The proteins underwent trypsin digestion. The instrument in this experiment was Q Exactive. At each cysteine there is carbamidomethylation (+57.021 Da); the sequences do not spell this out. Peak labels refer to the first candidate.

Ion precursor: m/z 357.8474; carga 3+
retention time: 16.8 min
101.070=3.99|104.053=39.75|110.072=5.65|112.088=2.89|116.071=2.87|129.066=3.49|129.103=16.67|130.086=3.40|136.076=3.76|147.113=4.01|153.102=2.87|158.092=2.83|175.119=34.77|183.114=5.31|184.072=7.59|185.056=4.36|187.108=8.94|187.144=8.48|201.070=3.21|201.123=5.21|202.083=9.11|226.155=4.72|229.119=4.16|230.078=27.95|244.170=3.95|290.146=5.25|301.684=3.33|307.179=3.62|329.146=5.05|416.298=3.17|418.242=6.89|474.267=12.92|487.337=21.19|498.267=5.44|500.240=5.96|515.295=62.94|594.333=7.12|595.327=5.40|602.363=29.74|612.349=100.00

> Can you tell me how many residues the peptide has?
It has 9 residues.

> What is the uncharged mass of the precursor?
1070.520 Da [(m/z − 1.00728) × 3].

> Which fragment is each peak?
imm(M) at 104.05; imm(R-NH3) at 112.09; y1-NH3 at 158.09; y1 at 175.12; ND-CO internal at 202.08; PK internal at 226.16; ND internal at 230.08; y2 at 290.15; NDV internal at 329.15; y3 at 418.24; y4-NH3 at 498.27; y4 at 515.30; y5-H2O at 594.33; y5-NH3 at 595.33; y5 at 612.35

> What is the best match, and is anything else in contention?
MNDVPPKDR (prob. 99%)

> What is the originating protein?
Putative sugar transporter subunit: ATP-binding component of ABC superfamily transporter (ycjV, A0A0B7H0P6, Treponema phagedenis), residues 68 to 76 (shared; other genes: 4).

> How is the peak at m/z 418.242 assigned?
m/z 418.242 = y3; the last 3 residues (KDR), charge 1+.